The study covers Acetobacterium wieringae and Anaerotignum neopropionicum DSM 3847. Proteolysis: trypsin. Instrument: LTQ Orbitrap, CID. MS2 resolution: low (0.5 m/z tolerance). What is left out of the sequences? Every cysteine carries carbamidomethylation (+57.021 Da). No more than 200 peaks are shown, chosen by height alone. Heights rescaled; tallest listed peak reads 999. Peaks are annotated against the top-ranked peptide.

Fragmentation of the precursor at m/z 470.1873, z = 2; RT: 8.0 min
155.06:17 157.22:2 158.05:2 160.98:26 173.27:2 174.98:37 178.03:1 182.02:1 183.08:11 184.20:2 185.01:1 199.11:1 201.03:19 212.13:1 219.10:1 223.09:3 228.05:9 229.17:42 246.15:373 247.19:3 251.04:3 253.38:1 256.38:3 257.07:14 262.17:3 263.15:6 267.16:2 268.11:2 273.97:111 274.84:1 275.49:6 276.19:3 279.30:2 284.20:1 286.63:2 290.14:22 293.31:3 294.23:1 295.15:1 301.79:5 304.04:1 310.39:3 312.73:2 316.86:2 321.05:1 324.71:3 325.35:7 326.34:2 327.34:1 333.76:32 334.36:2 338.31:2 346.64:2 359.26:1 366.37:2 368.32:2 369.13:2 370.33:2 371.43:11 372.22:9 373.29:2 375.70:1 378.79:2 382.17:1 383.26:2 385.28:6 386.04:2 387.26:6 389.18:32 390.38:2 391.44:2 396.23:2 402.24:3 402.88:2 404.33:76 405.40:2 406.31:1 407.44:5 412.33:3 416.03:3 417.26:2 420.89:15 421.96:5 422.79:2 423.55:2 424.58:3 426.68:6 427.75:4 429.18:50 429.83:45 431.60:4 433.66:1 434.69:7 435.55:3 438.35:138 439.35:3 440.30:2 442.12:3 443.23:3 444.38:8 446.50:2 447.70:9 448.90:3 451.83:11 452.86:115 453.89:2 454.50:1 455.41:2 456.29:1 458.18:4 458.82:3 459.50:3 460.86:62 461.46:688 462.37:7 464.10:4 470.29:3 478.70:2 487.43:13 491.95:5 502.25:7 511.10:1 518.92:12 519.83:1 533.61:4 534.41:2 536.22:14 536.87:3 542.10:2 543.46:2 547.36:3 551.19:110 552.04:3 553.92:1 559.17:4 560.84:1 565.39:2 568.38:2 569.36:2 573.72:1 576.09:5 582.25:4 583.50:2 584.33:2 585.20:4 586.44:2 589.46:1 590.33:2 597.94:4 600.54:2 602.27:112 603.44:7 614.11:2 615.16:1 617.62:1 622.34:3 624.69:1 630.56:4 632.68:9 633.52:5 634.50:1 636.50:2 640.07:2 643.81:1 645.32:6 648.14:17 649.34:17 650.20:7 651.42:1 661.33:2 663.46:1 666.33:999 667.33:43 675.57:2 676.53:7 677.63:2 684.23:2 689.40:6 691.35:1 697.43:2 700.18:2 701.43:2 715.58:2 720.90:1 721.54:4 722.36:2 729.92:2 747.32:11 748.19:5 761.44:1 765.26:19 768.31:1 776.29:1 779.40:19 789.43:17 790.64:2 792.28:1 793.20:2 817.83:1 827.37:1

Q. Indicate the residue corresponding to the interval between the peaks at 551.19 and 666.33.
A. Gap of 115.14 observed, consistent with residue mass 115.03 for aspartate (D).

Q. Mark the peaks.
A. 174.98 = y1, 290.14 = y2, 404.33 = y3, 551.19 = y4, 666.33 = y5, 333.76 = y5 2+, 273.97 = b2, 389.18 = b3, 246.15 = a2, 461.46 = p-H2O 2+, 390.38 = b3 isotope, 405.40 = y3 isotope, 552.04 = y4 isotope, 667.33 = y5 isotope

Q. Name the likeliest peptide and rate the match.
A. CIDM(+15.99)NDR (prob. 99%)